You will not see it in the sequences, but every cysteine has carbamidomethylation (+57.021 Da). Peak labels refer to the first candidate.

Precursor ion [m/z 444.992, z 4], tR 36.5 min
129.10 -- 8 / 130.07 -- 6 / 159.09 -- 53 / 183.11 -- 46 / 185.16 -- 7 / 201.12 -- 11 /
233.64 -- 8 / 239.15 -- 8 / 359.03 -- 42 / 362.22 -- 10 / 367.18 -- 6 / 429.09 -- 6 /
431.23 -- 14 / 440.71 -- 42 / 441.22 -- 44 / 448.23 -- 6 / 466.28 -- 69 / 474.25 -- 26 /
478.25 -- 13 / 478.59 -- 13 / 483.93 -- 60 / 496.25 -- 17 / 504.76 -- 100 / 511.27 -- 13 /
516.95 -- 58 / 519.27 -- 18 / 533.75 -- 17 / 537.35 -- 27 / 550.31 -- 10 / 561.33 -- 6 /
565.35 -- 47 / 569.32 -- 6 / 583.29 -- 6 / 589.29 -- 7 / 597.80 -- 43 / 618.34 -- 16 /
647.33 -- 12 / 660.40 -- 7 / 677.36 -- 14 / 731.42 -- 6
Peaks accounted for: 431.23 = y6++; 504.76 = y7++ +F; 597.80 = y8++ +W; 647.33 = y9++ +V; 483.93 = y10+++ +R; 516.95 = y11+++ +V; 129.10 = y1-H2O; 496.25 = y7-NH3++; 589.29 = y8-NH3++; 466.28 = b4-H2O; 233.64 = b4-H2O++; 565.35 = b5-H2O; 201.12 = a2; 159.09 = immonium W
Peptide: EVVRVWFCNRRQK
Estimated confidence: confident
Elemental formula: C78H125N27O19S
Share of listed intensity explained: 55%

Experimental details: The sample analysed here came from Homo sapiens. Sample details: strain: U2OS; treatment: hydroxyurea; time: 2 h; extract: His10-SUMO-2 conjugate purification (denaturing). Protease used: trypsin. Note that fragmentation was by HCD.